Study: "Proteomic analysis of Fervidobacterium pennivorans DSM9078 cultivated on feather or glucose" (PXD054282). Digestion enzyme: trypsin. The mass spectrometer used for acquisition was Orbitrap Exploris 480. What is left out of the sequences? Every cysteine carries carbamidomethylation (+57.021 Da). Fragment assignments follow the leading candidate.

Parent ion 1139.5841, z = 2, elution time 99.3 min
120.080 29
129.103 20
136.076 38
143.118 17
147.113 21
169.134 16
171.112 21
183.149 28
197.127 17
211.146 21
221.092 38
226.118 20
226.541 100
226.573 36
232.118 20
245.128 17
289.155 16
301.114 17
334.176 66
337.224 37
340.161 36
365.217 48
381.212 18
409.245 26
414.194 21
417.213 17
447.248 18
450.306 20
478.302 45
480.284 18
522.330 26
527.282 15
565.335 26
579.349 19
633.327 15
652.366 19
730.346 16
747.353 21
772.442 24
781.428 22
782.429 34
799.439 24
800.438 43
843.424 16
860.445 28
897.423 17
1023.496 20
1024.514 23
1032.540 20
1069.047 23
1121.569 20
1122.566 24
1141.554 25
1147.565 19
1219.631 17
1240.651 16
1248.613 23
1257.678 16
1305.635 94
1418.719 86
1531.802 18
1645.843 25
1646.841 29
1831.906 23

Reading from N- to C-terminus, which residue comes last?
Residue: lysine (K).

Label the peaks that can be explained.
y1 (147.11); y3 (409.25); y4 (522.33); y8 (1032.54); y9 (1147.57); y10 (1248.61); y11 (1305.64); y12 (1418.72); y13 (1531.80); y14 (1645.84); y16 (1831.91); b2 (221.09); b3 (334.18); b6 (633.33); b8 (860.45); y1-H2O (129.10); b7-NH3 (730.35); b8-NH3 (843.42); internal-GEN (301.11); immonium F (120.08); immonium Y (136.08); y14+i (1646.84)

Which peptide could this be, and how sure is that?
YGLLGENILGTDFSFELYVK - very high

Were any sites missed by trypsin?
The peptide contains none.